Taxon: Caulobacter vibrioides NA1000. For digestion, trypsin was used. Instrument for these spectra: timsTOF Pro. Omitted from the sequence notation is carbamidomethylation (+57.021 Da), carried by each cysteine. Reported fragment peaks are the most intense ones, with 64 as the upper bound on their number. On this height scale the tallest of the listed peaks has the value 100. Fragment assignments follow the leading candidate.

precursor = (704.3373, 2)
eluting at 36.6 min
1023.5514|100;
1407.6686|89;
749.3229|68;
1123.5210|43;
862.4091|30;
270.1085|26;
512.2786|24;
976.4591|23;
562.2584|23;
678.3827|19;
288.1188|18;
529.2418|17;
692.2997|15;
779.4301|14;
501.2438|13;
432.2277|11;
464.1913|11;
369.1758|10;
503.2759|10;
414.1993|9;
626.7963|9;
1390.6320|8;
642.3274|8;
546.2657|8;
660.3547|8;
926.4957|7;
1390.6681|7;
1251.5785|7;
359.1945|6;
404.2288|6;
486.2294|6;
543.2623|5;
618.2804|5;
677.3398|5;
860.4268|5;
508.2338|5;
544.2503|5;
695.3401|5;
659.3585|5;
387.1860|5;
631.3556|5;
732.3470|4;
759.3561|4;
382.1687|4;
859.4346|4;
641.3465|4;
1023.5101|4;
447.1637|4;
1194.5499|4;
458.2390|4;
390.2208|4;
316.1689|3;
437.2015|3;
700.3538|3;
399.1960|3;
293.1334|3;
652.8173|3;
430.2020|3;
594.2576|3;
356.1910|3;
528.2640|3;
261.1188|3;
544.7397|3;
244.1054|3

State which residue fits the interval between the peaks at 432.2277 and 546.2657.
The gap equals 114.0380 and corresponds to asparagine (N), which has a residue mass of 114.0429.

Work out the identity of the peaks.
404.2288 a5 | 414.1993 internal-NLGE | 432.2277 b5 | 447.1637 y3-17 | 464.1913 y3 | 528.2640 b6-18 | 529.2418 b6-17 | 546.2657 b6 | 562.2584 y9^2 | 631.3556 a7 | 641.3465 b7-18 | 642.3274 b7-17 | 659.3585 b7 | 692.2997 y5 | 695.3401 precursor-18^2 | 749.3229 y6 | 862.4091 y7 | 976.4591 y8 | 1123.5210 y9 | 1194.5499 y10 | 1251.5785 y11 | 1407.6686 precursor

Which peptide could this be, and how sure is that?
GVGAFNLGEVCER - 99%

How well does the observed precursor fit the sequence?
Error -0.9 ppm vs. calculated m/z 704.3379.

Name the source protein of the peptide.
Histidine phosphotransferase ShpA (shpA, A0A0H3C8T5), residues 64 to 76.

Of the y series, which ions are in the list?
y3, y5, y6, y7, y8, y9, y10 and y11.

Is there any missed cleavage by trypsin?
Count: 0.